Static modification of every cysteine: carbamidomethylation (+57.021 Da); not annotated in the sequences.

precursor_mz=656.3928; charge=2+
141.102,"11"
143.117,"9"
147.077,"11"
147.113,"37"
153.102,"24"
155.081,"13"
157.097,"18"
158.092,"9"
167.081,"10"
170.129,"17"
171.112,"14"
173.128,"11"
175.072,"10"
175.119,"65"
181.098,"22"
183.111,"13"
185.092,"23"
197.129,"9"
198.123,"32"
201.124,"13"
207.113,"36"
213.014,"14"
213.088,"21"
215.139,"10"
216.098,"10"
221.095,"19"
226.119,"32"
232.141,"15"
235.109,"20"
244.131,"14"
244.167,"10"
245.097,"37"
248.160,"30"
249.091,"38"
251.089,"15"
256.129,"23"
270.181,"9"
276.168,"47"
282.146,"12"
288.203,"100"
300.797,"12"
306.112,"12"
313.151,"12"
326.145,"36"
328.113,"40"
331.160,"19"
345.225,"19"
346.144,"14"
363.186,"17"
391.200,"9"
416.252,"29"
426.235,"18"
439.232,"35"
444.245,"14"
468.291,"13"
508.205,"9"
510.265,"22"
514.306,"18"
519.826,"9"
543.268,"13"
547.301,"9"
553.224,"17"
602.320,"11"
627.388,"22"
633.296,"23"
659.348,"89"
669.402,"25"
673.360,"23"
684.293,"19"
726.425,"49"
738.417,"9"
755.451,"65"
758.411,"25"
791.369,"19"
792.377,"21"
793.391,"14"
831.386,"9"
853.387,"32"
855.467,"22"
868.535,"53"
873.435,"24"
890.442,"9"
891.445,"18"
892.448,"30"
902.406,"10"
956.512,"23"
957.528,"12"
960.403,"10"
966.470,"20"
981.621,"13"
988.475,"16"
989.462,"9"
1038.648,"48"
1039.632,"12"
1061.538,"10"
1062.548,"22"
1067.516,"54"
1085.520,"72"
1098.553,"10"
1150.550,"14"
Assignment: SSVGLIQLNRPK (very strong, 99%)
Calculated mass: 1310.7670 Da
Bonds covered: 9 of 11
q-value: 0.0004
Neutral mass: 1310.771 Da
Fragment assignments: 147.08 a2+, 147.11 y1+, 175.07 b2+, 244.17 y2+, 256.13 b3-H2O+, 313.15 b4-H2O+, 331.16 b4+, 416.25 a5+, 426.24 b5-H2O+, 444.25 b5+, 514.31 y4+, 519.83 y9++, 627.39 y5+, 738.42 y6-NH3+, 755.45 y6+, 868.54 y7+, 981.62 y8+, 1038.65 y9+

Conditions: The sample originates from Rattus norvegicus. Enzyme: trypsin. Measured on Q Exactive (HCD).